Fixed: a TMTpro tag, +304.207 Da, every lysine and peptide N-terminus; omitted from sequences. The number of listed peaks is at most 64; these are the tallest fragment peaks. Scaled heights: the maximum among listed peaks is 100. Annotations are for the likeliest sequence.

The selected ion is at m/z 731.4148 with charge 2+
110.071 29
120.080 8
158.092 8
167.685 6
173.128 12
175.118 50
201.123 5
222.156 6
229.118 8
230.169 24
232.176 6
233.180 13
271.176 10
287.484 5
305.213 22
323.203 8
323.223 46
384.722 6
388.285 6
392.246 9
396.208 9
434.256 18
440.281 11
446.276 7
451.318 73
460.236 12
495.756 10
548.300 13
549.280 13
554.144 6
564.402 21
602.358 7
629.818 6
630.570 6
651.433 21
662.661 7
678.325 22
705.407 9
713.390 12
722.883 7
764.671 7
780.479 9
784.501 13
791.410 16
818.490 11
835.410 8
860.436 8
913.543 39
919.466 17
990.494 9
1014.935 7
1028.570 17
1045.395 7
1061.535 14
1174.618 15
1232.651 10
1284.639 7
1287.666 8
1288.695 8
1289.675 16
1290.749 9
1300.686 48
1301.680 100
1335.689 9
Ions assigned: 175.12: y1+, 784.50: y7+, 913.54: y8+, 1028.57: y9+, 434.26: b1+, 549.28: b2+, 678.33: b3+, 791.41: b4+, 919.47: b5+, 990.49: b6+, 1061.54: b7+, 1174.62: b8+, 158.09: y1-NH3+, 271.18: y2-NH3+, 305.21: cleaved tag
Sequence: EDELQAALLR, probability 99%
Mods: only the fixed ones | Chemical formula: C57[13C]7H109N15[15N]2O21 | Mass error: -0.6 ppm | Matched intensity: 29% | Bonds covered: 9 of 9 | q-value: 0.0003 | Protein: Myosin-14 (Myh14, Q6URW6) | Species: Mus musculus

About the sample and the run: Origin (species): Mus musculus. Sample conditions: strain: C57BL/6J; genotype: wild type; mixed in run: ages 6, 15, 24 and 30 months. The proteins underwent trypsin digestion. Spectrometer: Orbitrap Fusion Lumos.